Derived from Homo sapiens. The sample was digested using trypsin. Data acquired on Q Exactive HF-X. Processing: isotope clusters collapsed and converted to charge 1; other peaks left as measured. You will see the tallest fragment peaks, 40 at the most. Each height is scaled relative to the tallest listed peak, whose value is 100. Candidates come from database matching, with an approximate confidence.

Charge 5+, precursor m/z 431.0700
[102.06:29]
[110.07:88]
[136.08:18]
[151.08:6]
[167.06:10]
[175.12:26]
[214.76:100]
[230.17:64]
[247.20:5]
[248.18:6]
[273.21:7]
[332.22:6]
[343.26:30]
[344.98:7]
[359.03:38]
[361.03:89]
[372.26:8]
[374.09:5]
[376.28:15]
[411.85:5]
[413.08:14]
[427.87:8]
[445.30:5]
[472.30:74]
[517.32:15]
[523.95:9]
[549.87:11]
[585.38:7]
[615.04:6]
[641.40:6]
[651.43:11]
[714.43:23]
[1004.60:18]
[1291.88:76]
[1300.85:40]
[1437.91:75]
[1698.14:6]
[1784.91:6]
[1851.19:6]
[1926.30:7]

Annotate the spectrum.
mz,ion
175.12,y1
372.26,y5+++
1300.85,y7
1437.91,y8
343.26,b1
472.30,b2
585.38,b3
714.43,b4
102.06,immonium E
110.07,immonium H
230.17,whole tag

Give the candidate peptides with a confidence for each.
1. (tmt)-LEIEHSVPK(tmt)K(tmt)QR, 0.99

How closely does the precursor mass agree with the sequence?
m/z (calc) = 431.0702; error = -0.4 ppm.

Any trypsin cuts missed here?
Yes; the enzyme missed 2, after K9 and K10.

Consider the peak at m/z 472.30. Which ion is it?
m/z: 472.30 | Ion: b2 | Description: the first 2 residues (LE), charge 1+